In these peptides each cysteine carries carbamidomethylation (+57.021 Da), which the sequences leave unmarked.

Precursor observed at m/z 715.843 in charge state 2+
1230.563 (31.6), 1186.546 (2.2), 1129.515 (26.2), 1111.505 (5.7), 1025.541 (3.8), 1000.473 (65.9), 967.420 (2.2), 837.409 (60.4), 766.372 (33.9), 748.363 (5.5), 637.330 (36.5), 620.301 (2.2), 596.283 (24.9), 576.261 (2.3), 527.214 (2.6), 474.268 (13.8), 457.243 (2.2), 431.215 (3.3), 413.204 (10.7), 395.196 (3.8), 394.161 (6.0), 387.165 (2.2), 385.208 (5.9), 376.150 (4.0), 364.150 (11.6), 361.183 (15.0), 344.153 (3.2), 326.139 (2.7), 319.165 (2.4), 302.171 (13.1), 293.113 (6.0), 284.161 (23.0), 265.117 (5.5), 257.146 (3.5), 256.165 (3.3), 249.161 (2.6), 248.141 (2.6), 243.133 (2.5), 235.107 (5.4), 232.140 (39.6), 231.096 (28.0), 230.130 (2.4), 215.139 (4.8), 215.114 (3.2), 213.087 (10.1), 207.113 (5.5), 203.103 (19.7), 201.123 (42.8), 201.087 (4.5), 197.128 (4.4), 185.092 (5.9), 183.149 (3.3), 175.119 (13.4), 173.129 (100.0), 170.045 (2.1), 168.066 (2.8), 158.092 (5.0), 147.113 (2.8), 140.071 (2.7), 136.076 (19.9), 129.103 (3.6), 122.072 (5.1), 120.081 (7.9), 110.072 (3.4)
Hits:
#1 SLTEYAEYIEGR [confident, 99%]
Mods: none | Calculated mass: 1429.6725 Da | Matched intensity: 87% | Bonds covered: 10 of 11 | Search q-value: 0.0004
Marked peaks:
* 136.076 = imm Y
* 158.092 = y1-NH3
* 173.129 = a2
* 175.119 = y1
* 197.128 = int. LT-H2O
* 201.087 = int. AE
* 201.123 = b2
* 203.103 = int. TE-CO
* 207.113 = int. YA-CO
* 213.087 = int. TE-H2O
* 215.114 = y2-NH3
* 215.139 = int. LT
* 231.096 = int. TE
* 232.140 = y2
* 235.107 = int. YA
* 243.133 = int. IE
* 265.117 = int. EY-CO
* 284.161 = b3-H2O
* 293.113 = int. EY
* 302.171 = b3
* 344.153 = y3-NH3
* 361.183 = y3
* 364.150 = int. EYA
* 376.150 = int. TEY-H2O
* 394.161 = int. TEY
* 413.204 = b4-H2O
* 431.215 = b4
* 457.243 = y4-NH3
* 474.268 = y4
* 527.214 = int. YAEY
* 576.261 = b5-H2O
* 620.301 = y5-NH3
* 637.330 = y5
* 748.363 = y6-H2O
* 766.372 = y6
* 837.409 = y7
* 1000.473 = y8
* 1111.505 = y9-H2O
* 1129.515 = y9
* 1230.563 = y10

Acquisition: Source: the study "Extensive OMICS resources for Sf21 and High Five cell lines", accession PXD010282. Organisms in this study: Spodoptera frugiperda and Trichoplusia ni. Sample details: strain: Sf21; material: cells; extract: tryptic peptides, high pH reversed-phase prefractionated; method: MaxQuant Andromeda peak list, HCD FTMS. The proteins underwent trypsin digestion. Fragment m/z values are singly charged equivalents where a charge could be assigned, and as recorded otherwise.